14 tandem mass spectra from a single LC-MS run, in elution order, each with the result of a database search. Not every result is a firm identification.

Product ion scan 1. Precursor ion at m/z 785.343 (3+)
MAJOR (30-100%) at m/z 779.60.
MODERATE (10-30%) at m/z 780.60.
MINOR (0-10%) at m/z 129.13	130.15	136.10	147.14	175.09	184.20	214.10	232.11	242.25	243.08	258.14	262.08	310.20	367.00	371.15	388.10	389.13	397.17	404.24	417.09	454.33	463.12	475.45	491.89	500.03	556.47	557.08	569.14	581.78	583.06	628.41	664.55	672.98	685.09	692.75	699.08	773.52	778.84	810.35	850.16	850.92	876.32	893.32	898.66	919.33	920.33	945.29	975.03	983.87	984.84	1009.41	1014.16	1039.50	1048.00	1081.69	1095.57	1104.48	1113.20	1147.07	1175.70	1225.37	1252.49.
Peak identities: y1-H2O = 129.13; Y immonium = 136.10; y1 = 147.14; y3^2 = 184.20; a2 = 232.11; y2 = 310.20; b3-NH3 = 371.15; b3 = 388.10; y4 = 454.33; y11^2 = 664.55; prec-H2O^3 = 779.60; y14^2 = 850.92; b7-H2O = 893.32; y15^2 = 919.33; y16^2 = 983.87; b8-NH3 = 1009.41; y17^2 = 1048.00
Hits:
#1 QMQEHEQDSELREQ[Deamidated]MSGYK, 65%
#2 QMQEHEQDSELREQMSGYK isolated at M+1, 15%
#3 QMQEHEQ[Deamidated]DSELREQMSGYK, 10%
From protein: Serine/threonine-protein kinase TAO1 (Taok1, Q5F2E8)

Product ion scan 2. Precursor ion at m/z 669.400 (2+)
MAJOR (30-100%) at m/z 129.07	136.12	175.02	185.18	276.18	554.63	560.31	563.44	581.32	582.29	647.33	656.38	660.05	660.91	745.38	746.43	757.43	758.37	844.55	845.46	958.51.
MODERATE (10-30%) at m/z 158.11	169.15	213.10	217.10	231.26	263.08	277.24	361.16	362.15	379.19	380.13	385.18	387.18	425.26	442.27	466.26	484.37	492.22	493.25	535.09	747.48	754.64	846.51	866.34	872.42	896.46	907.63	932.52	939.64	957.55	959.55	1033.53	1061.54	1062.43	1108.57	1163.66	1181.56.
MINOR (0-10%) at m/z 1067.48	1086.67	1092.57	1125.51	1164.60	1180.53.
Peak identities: y1-NH3 = 158.11; y1 = 175.02; a2 = 185.18; b2 = 213.10; y7^2 = 379.19; y4-NH3 = 425.26; y4 = 442.27; b4 = 466.26; y10^2 or b5-H2O = 563.44; b5 = 581.32; b5 13C = 582.29; y6 = 656.38; prec-H2O^2 = 660.05; y7 = 757.43; y7 13C = 758.37; y8 = 872.42; b8 = 896.46; b10 = 1092.57; y10-NH3 = 1108.57; y10 = 1125.51; b11 = 1163.66; b11 13C = 1164.60
Hits:
#1 VIPRN[Deamidated]TTIPVAR, 99%
Bonds covered: 7 of 11; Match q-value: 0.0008; Order not fixed by the main ion series: V1-I2, P3-R4, T7-I8, P9-V10

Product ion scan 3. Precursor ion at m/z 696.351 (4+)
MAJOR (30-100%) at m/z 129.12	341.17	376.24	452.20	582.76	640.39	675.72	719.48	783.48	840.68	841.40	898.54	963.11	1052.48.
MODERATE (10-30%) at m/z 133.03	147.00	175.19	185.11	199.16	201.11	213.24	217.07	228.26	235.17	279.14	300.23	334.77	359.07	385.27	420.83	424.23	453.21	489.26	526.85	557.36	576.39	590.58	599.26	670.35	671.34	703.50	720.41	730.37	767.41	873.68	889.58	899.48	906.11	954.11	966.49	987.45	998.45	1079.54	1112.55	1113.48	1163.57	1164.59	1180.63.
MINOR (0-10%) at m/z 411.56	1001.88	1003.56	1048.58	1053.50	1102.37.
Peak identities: y1-H2O = 129.12; y1 = 147.00; b5^2 = 300.23; a4 = 424.23; b4 = 452.20; b4 13C = 453.21; y4 = 489.26; b5 or y5-H2O = 599.26; y11^2 = 640.39; y12^2 = 675.72; y13^2 = 719.48; y6 = 730.37; y14^2 = 783.48; y15^2 = 840.68; y16-H2O^2 = 889.58; y16^2 = 898.54; y17-H2O^2 = 954.11; y17^2 = 963.11; y8 = 966.49; b9 = 987.45; y18^2 = 998.45; y9 = 1079.54; b10 = 1102.37; y10-NH3 = 1163.57; y10 = 1180.63
Hits:
#1 HSQVFSTAEDN[Deamidated]QSAVTIHVLQGERK, 85%
#2 HSQVFSTAEDNQ[Deamidated]SAVTIHVLQGERK, 10%
Positional isomers that this scan does not fully resolve.
Bonds covered: 16 of 24; Order not fixed by the main ion series: H1-V4, S6-T7, H18-V19, L20-Q21, G22-R24

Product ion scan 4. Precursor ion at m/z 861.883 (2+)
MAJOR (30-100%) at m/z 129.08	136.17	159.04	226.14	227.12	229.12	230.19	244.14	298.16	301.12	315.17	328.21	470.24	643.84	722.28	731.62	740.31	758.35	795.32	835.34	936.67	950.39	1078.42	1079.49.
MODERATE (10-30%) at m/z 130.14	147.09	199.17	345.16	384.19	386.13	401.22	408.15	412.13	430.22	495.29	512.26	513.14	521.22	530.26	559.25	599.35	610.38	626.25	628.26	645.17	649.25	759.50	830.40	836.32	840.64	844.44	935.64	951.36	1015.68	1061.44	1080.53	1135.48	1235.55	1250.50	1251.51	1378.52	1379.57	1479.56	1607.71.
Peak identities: Y immonium = 136.17; y2-H2O = 226.14; y2-NH3 = 227.12; y2 = 244.14; b2-NH3 = 298.16; b2 = 315.17; y3 = 345.16; b3-H2O = 412.13; b3 = 430.22; b4 = 559.25; y6-NH3 = 628.26; y6 = 645.17; b5 = 722.28; b12^2 = 740.31; b6 = 835.34; b6 13C = 836.32; b7 = 950.39; b7 13C = 951.36; b8-NH3 = 1061.44; b8 = 1078.42; b9 = 1135.48; b10 = 1250.50; b10 13C = 1251.51; b11 = 1378.52; b11 13C = 1379.57; b12 = 1479.56; b13 = 1607.71
Hits:
#1 WKDEYLDQGN[Deamidated]QTQP, 80%
#2 WKDEYLDQGNQ[Deamidated]TQP, 15%
Positional isomers that this scan does not fully resolve.

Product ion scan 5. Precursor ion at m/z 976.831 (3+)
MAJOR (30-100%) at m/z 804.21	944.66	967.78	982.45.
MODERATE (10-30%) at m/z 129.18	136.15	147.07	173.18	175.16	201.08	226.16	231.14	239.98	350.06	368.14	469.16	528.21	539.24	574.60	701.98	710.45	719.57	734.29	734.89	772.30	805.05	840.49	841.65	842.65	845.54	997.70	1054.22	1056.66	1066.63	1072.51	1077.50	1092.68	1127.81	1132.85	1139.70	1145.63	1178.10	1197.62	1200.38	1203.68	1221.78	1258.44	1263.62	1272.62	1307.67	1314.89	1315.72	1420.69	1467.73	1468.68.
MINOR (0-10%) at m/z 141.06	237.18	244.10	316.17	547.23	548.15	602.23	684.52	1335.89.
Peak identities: y1-H2O = 129.18; y1 = 147.07; y4^2 or b4^2 = 244.10; b3-H2O = 368.14; b4-H2O = 469.16; y5 = 602.23; y13^2 = 734.29; b7-H2O = 804.21; b7-H2O 13C = 805.05; y19^2 = 997.70; y20^2 = 1054.22; y21^2 = 1127.81; y22^2 = 1178.10; y23^2 or b23^2 = 1221.78; y24^2 = 1272.62; y13 = 1467.73
Hits:
#1 EQQTSTFLGN[Deamidated]GIAIPHGTTDTRDQVLK, 30%

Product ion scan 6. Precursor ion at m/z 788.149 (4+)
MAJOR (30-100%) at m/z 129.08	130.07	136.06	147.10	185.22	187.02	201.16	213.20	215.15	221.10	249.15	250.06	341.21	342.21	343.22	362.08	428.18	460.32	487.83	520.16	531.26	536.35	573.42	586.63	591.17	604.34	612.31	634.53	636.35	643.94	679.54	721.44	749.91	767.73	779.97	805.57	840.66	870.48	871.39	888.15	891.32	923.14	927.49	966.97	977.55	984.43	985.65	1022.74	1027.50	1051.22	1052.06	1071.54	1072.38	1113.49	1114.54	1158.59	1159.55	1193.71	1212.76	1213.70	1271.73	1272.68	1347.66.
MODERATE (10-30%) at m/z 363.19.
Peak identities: y1-H2O = 129.08; Y immonium = 136.06; y1 = 147.10; y3-H2O = 341.21; y25^3 = 891.32; y17^2 = 923.14; y18^2 = 966.97; y9 = 1071.54; y9 13C = 1072.38; y10 = 1158.59; y10 13C = 1159.55; y11 = 1271.73; y11 13C = 1272.68
Hits:
#1 SGEGM[Oxidation]GIRLDNASAFQGAVISPHYDSLLVK isolated at M+1, 85%
Bonds covered: 7 of 29; Order not fixed by the main ion series: S1-M5, G6-A12, A14-V19, P22-V29

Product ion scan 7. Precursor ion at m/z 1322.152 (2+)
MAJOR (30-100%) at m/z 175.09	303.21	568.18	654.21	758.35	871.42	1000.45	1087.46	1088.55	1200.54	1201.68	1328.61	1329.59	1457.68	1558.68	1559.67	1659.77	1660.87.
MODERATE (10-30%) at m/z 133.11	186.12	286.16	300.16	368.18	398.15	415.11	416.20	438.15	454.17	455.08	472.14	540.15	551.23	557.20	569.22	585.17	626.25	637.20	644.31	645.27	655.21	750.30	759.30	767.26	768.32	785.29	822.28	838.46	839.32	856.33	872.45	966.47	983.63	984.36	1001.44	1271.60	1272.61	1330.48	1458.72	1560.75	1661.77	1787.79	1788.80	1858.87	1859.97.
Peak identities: -
Hits: no reliable match

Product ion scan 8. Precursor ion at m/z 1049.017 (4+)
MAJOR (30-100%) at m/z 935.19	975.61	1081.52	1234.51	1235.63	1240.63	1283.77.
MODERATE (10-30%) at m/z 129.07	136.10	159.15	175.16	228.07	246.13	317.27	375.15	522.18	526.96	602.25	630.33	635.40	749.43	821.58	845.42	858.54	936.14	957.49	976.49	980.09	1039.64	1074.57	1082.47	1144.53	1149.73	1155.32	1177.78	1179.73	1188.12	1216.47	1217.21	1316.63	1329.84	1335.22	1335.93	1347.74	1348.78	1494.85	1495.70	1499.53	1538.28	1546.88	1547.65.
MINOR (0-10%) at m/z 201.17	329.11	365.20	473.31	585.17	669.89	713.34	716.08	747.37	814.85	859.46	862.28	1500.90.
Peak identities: Y immonium = 136.10; y1 = 175.16; b3-H2O or y2-H2O = 228.07; y2 or b3 = 246.13; y4 = 473.31; y7 = 845.42; y17^2 = 980.09; y29^3 = 1074.57; y34^3 or b35^3 = 1240.63; y36^3 or b37^3 = 1316.63; y13 = 1499.53; y28^2 = 1546.88
Hits:
#1 STGVEASIQVKPSYGLTDSEIASMIKDSMSYAEQDVKAR isolated at M+1, 98%
Bonds covered: 7 of 38; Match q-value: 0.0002; Order not fixed by the main ion series: S1-V10, P12-A22, S23-K26, D27-A32, E33-D35, V36-A38

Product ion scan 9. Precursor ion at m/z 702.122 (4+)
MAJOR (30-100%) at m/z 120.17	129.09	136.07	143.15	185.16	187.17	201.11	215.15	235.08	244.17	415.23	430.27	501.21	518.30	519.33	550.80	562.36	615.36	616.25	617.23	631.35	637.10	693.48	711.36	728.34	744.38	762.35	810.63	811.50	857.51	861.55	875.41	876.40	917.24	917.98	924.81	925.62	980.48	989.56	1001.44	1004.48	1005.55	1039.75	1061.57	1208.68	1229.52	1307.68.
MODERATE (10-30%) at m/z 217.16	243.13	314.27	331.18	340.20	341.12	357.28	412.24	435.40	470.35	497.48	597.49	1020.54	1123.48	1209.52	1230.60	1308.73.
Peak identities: F immonium = 120.17; y1-H2O = 129.09; b3-NH3 = 314.27; b3 = 331.18; b4-H2O = 412.24; b8^2 = 415.23; b4 = 430.27; b9-H2O^2 = 470.35; b6-H2O = 597.49; b6 = 615.36; b6 13C = 616.25; y5 = 617.23; b13^2 or y18^3 = 693.48; y12^2 or b7-NH3 = 711.36; b7 = 728.34; y14^2 = 810.63; y7 = 861.55; y16^2 = 924.81; b19-H2O^2 = 1020.54; y18^2 = 1039.75; y9 = 1061.57; y10 = 1208.68; y10 13C = 1209.52; y11 = 1307.68; y11 13C = 1308.73
Hits:
#1 KAMVQGITQNN[Deamidated]AQIVFEALMSNLRK, 40%
#2 KAMVQGITQN[Deamidated]NAQIVFEALMSNLRK, 35%
#3 KAMVQGITQ[Deamidated]NNAQIVFEALMSNLRK, 10%
#4 KAMVQGITQNNAQ[Deamidated]IVFEALMSNLRK, 10%
Positional isomers that this scan does not fully resolve.

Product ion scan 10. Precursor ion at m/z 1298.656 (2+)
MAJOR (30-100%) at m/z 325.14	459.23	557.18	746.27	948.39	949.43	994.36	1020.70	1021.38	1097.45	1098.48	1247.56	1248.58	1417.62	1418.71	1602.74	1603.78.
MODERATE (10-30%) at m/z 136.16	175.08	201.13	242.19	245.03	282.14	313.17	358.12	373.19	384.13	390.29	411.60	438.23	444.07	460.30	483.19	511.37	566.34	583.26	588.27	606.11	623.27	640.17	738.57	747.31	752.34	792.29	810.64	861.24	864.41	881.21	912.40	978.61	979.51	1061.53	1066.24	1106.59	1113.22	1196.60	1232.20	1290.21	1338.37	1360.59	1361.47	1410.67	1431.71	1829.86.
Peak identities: y1 = 175.08; b3-H2O = 282.14; y3-H2O = 384.13; y4 = 459.23; b5 = 557.18; y5 = 588.27; y7 = 746.27; y7 13C = 747.31; y8 = 861.24; b8-NH3 = 864.41; y9 = 948.39; y9 13C = 949.43; b9 = 994.36; y19^2 = 1020.70; y10 = 1061.53; y11 = 1247.56; y12 = 1360.59; y13 = 1417.62; y13 13C = 1418.71; y15 = 1602.74; y15 13C = 1603.78; y17 = 1829.86
Hits:
#1 AIN[Deamidated]EQPLNLGQGIWLSDSAEGNLR, 55%
#2 AINEQ[Deamidated]PLNLGQGIWLSDSAEGNLR, 40%
Positional isomers that this scan does not fully resolve.

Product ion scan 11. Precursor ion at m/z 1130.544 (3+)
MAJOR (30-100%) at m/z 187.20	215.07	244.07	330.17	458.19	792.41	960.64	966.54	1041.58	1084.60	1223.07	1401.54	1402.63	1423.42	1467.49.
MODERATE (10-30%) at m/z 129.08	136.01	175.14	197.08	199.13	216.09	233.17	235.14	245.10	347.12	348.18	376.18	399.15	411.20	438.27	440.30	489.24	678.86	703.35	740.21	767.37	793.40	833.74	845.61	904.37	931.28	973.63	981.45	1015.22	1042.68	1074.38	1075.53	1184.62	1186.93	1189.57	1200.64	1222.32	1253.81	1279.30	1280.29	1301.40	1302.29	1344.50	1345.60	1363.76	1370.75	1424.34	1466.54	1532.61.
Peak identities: y1-H2O = 129.08; Y immonium = 136.01; a2 = 187.20; b2-H2O = 197.08; b2 = 215.07; b3 = 330.17; y3 = 438.27; b4-H2O = 440.30; b4 = 458.19; y6 = 792.41; y6 13C = 793.40; y8 = 960.64; y9 = 1074.38; y9 13C = 1075.53; y19^2 = 1084.60; y10 = 1189.57; y21^2 = 1223.07; y22^2 = 1279.30; y23^2 = 1344.50; y12 = 1401.54; y12 13C = 1402.63; y25^2 = 1466.54
Hits:
#1 TLDQPFMLYLAYNAPHLPN[Deamidated]DNPAPEQYQK, 70%
#2 TLDQPFMLYLAYNAPHLPNDN[Deamidated]PAPEQYQK, 15%
Positional isomers that this scan does not fully resolve.

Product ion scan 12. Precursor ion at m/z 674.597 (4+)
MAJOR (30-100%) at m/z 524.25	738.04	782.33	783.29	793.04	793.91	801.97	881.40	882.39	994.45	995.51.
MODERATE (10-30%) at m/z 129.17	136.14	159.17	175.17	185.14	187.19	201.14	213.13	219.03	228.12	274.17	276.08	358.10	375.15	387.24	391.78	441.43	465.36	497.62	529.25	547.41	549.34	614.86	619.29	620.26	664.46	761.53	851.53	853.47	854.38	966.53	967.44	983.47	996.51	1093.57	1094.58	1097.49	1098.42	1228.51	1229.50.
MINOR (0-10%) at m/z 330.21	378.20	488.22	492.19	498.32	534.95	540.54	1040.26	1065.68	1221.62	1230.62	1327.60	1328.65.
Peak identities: -
Hits: unassigned

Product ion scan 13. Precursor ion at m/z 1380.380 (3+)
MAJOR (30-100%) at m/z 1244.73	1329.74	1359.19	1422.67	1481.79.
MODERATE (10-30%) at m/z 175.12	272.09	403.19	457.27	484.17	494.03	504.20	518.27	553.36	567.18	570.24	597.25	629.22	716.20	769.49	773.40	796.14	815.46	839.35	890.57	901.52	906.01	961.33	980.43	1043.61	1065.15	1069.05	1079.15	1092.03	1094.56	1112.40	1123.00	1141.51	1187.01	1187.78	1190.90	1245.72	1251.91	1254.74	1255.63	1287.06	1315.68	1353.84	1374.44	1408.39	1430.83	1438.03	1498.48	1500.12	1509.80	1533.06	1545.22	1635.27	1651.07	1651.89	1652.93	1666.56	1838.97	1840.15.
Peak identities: y1 = 175.12; b3 = 272.09; y8 = 839.35; b15^2 = 906.01; b17^2 or b27^3 = 1043.61; b18^2 = 1079.15; y21^2 = 1092.03; b20^2 = 1187.01; b21^2 = 1244.73; y33^3 = 1251.91; b23^2 = 1329.74; y25^2 = 1359.19; prec-H2O^3 = 1374.44; b12 = 1422.67; y14 = 1481.79; b26^2 = 1500.12; y28^2 = 1533.06; b29^2 = 1651.07; y16 = 1651.89; y16 13C = 1652.93
Hits:
#1 SLADIQQRYPHLPYQFQASEN[Deamidated]GLPMIETAAGLLNPVR, 80%

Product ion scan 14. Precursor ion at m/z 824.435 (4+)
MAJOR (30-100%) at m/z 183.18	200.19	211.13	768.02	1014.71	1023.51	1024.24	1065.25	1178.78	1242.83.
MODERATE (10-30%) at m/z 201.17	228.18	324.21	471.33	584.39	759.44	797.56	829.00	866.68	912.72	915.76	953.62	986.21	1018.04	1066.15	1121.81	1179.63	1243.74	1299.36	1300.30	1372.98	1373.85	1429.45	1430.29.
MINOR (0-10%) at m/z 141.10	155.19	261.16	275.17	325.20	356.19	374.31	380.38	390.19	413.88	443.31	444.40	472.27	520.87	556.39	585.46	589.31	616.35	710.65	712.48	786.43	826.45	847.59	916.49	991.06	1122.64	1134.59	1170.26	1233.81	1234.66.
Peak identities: a2 or y2-H2O = 200.19; b2-NH3 = 211.13; b2 = 228.18; y3 = 275.17; y8^2 = 380.38; y4 = 390.19; y6 = 589.31; y20^3 = 710.65; y8 = 759.44; y22^3 = 786.43; y15^2 = 797.56; y23^3 = 829.00; y24^3 = 866.68; y17^2 = 912.72; y25^3 = 915.76; y18^2 = 986.21; y27^3 = 991.06; y19^2 = 1014.71; y28^3 = 1023.51; y20^2 = 1065.25; y21^2 = 1121.81; y22^2 = 1178.78; y12-NH3 = 1234.66; y23^2 = 1242.83; y24^2 = 1299.36; y25^2 = 1372.98; y26^2 = 1429.45
Hits:
#1 NIPLLFLQNITGFMVGRD[Methyl]YEAEGIAKDGAK, 35%
#2 NIPLLFLQNITGFMVGRDYE[Methyl]AEGIAKDGAK, 20%
#3 NIPLLFLQNITGFMVGRDYEAE[Methyl]GIAKDGAK, 15%
#4 NIPLLFLQNITGFMVGR[Methyl]DYEAEGIAKDGAK, 15%
Positional isomers that this scan does not fully resolve.
From protein: Methylcrotonoyl-CoA carboxylase beta chain, mitochondrial (Mccc2, Q3ULD5)

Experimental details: Protein digestion was performed with trypsin. For these measurements the instrument was Orbitrap Fusion and fragmentation was done by HCD. Low-resolution MS/MS; allow 0.5 m/z on fragment masses.